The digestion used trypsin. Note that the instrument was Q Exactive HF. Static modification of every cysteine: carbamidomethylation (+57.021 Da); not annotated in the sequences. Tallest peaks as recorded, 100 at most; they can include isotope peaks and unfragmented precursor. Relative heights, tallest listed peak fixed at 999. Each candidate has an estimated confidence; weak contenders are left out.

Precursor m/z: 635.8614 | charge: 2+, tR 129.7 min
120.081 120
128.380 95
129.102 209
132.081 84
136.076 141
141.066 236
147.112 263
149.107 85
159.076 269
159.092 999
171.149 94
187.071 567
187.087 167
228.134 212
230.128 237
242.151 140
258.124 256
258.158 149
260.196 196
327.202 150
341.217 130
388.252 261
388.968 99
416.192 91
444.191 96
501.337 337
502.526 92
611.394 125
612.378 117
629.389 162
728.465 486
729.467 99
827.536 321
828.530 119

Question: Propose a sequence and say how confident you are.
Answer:
- GEAWVVQLGALK	0.99

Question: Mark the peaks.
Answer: 129.10 is y1-H2O+; 147.11 is y1+; 159.08 is a2+; 159.09 is W immonium; 187.07 is b2+; 228.13 is internal-VQ; 230.13 is internal-AW-CO; 242.15 is internal-QL; 258.12 is internal-AW; 260.20 is y2+; 327.20 is internal-VVQ; 341.22 is internal-VQL; 388.25 is y4+; 416.19 is a4+; 444.19 is b4+; 501.34 is y5+; 612.38 is y6-NH3+; 629.39 is y6+; 728.47 is y7+; 729.47 is y7+ isotope; 827.54 is y8+

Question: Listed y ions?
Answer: y1, y2, y4, y5, y6, y7 and y8.